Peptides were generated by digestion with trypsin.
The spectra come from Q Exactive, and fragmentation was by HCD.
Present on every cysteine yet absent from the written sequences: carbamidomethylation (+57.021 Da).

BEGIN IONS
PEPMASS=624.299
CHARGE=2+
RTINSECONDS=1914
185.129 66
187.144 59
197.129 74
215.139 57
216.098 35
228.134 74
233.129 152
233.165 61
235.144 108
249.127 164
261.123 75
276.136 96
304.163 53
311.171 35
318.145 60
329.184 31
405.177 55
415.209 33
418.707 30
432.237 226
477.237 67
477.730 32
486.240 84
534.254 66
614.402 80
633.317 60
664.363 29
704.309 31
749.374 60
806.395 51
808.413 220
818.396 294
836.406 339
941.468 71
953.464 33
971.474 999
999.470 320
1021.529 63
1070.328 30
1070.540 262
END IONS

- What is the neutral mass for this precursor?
  Computed: 1246.583 Da. Method: (m/z − 1.00728) × 2.

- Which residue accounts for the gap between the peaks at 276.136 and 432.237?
  Here the gap is 156.101, a match for arginine (R) with its residue mass of 156.101.

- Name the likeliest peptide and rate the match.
  FQRPYGSYVM
Assignment confidence: firm

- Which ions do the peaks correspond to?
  {"249.127": "y2", "276.136": "b2", "318.145": "PYG internal", "405.177": "PYGS internal", "415.209": "b3-NH3", "418.707": "b7(2+)", "432.237": "b3", "477.730": "y8-H2O(2+)", "749.374": "b6", "808.413": "a7", "818.396": "b7-H2O", "836.406": "b7", "971.474": "a8", "999.470": "b8"}

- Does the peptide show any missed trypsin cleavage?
  No missed sites.

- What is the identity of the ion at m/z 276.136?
  That peak, m/z 276.136, is b2: the first 2 residues (FQ), charge 1+.

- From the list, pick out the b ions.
  b2, b3, b6, b7 and b8.